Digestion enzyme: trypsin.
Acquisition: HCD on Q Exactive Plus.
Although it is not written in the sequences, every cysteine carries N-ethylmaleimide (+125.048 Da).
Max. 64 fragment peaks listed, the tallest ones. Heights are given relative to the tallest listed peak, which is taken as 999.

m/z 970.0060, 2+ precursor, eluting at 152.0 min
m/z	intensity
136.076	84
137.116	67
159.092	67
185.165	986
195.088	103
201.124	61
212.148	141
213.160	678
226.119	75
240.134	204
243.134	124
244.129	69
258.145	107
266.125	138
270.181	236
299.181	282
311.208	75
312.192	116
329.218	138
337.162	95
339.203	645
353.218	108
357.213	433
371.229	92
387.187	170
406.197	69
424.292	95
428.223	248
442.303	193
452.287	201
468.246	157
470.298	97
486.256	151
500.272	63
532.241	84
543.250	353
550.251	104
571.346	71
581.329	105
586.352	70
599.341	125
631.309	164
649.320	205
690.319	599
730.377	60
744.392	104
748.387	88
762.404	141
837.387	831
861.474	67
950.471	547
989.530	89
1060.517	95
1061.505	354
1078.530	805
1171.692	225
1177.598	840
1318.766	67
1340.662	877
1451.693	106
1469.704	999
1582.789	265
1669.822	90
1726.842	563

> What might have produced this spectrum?
IVGSIEYVQLFFDESGK[+8.0142] - 0.99

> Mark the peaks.
mz,ion
136.076,Imm-Y
137.116,y1-H2O
185.165,a2
201.124,internal SI
212.148,y2
213.160,b2
226.119,internal VGS-H2O
240.134,internal GSI-H2O
243.134,internal IE
244.129,internal VGS
258.145,internal GSI
270.181,b3
299.181,y3
329.218,a4
339.203,b4-H2O
357.213,b4
387.187,internal GSIE
406.197,internal IEY
428.223,y4
442.303,a5
452.287,b5-H2O
470.298,b5
543.250,y5
571.346,a6
581.329,b6-H2O
599.341,b6
690.319,y6
744.392,b7-H2O
762.404,b7
837.387,y7
861.474,b8
950.471,y8
989.530,b9
1060.517,y9-H2O
1061.505,y9-NH3
1078.530,y9
1177.598,y10
1340.662,y11
1451.693,y12-H2O
1469.704,y12
1582.789,y13
1669.822,y14
1726.842,y15

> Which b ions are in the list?
b2, b3, b4, b5, b6, b7, b8 and b9.

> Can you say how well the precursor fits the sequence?
m/z calculated: 970.0006. Resulting error: +5.6 ppm.